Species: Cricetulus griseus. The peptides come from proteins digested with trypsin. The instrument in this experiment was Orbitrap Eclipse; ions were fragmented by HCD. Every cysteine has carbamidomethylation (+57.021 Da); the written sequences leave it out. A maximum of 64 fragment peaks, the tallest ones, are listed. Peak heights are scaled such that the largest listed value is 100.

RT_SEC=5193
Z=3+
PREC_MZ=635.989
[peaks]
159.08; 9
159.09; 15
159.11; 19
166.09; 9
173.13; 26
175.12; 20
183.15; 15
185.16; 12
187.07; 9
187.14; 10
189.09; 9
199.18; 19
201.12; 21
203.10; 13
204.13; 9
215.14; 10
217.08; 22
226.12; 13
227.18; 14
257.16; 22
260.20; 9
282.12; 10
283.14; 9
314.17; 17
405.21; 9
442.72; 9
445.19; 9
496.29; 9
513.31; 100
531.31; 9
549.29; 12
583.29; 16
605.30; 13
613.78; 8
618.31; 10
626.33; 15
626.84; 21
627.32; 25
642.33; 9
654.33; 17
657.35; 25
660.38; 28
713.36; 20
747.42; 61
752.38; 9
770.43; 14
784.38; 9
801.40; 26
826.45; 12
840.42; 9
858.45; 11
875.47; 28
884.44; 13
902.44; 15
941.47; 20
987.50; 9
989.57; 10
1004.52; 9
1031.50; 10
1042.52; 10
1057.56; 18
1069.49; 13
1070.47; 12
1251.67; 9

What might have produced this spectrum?
QLHGFAFTEQSFPIQR (prob. 99%)

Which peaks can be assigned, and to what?
175.12 = y1; 513.31 = y4; 257.16 = y4^2; 660.38 = y5; 747.42 = y6; 875.47 = y7; 1004.52 = y8; 583.29 = b5; 654.33 = b6; 801.40 = b7; 902.44 = b8; 1031.50 = b9; 496.29 = y4-NH3; 858.45 = y7-NH3; 987.50 = y8-NH3; 618.31 = y10-NH3^2; 283.14 = b5-H2O^2; 784.38 = b7-NH3; 884.44 = b8-H2O; 442.72 = b8-H2O^2